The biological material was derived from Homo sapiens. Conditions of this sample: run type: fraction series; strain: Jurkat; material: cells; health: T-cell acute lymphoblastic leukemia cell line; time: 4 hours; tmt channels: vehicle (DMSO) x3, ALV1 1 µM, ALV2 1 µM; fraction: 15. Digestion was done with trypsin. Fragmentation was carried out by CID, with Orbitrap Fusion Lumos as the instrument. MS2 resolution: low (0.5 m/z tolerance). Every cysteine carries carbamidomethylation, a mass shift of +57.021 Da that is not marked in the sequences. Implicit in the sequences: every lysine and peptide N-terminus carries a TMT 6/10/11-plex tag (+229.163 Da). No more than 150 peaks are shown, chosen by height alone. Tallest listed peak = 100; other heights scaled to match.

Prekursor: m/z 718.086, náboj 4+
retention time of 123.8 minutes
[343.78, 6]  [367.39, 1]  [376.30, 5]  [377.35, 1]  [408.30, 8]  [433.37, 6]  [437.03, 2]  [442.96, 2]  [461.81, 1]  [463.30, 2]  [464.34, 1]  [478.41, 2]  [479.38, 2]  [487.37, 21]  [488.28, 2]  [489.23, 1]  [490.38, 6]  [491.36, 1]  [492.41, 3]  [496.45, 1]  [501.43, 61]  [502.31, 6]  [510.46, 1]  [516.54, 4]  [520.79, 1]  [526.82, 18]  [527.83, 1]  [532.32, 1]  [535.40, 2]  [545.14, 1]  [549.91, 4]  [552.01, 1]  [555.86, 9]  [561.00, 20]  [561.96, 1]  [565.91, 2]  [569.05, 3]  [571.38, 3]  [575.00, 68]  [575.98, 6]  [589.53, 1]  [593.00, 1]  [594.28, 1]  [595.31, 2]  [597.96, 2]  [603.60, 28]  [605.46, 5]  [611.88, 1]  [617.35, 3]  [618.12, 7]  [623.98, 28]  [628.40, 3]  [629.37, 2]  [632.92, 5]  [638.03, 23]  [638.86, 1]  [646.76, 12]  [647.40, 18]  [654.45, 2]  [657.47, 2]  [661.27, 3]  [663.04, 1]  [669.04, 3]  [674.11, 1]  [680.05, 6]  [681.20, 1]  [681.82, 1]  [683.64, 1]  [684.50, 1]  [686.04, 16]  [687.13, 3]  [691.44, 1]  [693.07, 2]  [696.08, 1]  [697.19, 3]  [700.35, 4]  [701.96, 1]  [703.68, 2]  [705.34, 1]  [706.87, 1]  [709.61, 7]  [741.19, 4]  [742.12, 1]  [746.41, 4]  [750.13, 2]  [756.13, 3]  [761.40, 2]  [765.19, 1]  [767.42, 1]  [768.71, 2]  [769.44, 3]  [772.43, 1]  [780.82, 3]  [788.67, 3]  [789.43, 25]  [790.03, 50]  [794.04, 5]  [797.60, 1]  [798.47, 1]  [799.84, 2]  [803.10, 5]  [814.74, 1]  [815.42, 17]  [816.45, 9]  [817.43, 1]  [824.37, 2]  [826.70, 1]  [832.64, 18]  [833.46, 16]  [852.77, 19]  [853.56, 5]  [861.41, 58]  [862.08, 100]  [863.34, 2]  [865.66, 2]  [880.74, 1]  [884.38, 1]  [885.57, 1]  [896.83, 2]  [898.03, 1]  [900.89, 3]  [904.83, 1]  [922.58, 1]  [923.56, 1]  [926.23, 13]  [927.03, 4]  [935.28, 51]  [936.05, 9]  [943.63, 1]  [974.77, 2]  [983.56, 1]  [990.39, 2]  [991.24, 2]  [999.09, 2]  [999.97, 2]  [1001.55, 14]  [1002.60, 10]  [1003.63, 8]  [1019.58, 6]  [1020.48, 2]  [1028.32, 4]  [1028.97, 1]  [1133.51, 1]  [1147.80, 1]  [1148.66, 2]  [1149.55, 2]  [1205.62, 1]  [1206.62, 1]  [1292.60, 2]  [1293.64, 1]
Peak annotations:
376.30: y1 +K
490.38: y2 +N
605.46: y3 +D
789.43: y11++
526.82: y11+++
555.86: y12+++ +S
861.41: y13++ +G
935.28: y14++ +F
623.98: y14+++
571.38: b3 +HGF
815.42: b5 +DE
408.30: b5++
1001.55: b6 +W
501.43: b6++
1148.66: b7 +F
603.60: b8++ +G
646.76: b9++ +S
832.64: b12++ +PNC
900.89: b13++ +H
926.23: y14-H2O++
575.00: b7++ or y13+++
377.35: y1 isotope
491.36: y2 isotope
816.45: b5 isotope
1002.60: b6 isotope
1149.55: b7 isotope
Rank 1: HGFDEWFGSPNCHFGPYDNK - 99%
Formula: C126[13C]8H179N31[15N]2O36S
Calculated monoisotopic mass: 2868.3120 Da
Share of listed intensity explained: 47%
From protein: N-acetylgalactosamine-6-sulfatase (GALNS, P34059)
Taxon: Homo sapiens